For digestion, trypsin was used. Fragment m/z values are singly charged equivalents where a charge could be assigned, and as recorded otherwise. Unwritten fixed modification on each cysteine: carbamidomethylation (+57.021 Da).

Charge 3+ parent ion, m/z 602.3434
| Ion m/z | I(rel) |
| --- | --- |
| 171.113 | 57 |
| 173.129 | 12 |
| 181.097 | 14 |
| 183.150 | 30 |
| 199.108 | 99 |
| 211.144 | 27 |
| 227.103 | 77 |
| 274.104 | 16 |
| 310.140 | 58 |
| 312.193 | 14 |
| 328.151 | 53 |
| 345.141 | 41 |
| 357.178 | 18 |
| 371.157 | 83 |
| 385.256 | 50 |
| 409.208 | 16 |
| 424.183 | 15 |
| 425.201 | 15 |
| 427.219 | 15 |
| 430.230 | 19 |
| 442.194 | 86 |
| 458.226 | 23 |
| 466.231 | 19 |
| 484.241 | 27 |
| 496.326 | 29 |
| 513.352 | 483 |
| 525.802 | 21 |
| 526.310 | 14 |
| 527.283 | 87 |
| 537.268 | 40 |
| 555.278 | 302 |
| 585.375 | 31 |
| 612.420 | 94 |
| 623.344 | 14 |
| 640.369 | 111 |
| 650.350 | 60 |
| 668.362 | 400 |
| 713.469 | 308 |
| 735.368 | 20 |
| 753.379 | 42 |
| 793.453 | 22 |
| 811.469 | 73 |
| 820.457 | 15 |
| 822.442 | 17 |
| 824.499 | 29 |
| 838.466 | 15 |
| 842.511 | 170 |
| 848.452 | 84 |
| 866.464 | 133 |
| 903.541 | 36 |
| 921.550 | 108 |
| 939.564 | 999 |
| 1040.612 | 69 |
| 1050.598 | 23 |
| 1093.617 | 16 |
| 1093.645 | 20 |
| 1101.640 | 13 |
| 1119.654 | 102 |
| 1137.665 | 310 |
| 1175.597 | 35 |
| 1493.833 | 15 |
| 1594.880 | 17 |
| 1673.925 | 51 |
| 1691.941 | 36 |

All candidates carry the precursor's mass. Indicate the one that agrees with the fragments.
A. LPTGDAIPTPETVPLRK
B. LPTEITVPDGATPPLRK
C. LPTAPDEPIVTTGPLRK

Answer: A
Count the b and y ions that match: 16 for A, 6 for B and 6 for C.

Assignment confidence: very high, 98%
Interpreted peaks: 513.352 [y4] | 612.420 [y5] | 713.469 [y6] | 842.511 [y7] | 939.564 [y8] | 1040.612 [y9] | 1137.665 [y10] | 1493.833 [y14] | 1594.880 [y15] | 1691.941 [y16] | 211.144 [b2] | 312.193 [b3] | 484.241 [b5] | 555.278 [b6] | 668.362 [b7] | 866.464 [b9] | 496.326 [y4-NH3] | 824.499 [y7-H2O] | 921.550 [y8-H2O] | 1119.654 [y10-H2O] | 1673.925 [y16-H2O] | 466.231 [b5-H2O] | 537.268 [b6-H2O] | 650.350 [b7-H2O] | 848.452 [b9-H2O] | 1175.597 [b12-H2O] | 183.150 [a2] | 527.283 [a6] | 640.369 [a7] | 838.466 [a9] | 171.113 [internal PT-CO] | 181.097 [internal PT-H2O] | 199.108 [internal PT] | 227.103 [internal PE] | 274.104 [internal TGD] | 310.140 [internal TPE-H2O] | 328.151 [internal TPE] | 345.141 [internal TGDA] | 357.178 [internal GDAI] | 371.157 [internal PTGD] | 425.201 [internal PTPE] | 427.219 [internal PETV] | 442.194 [internal PTGDA]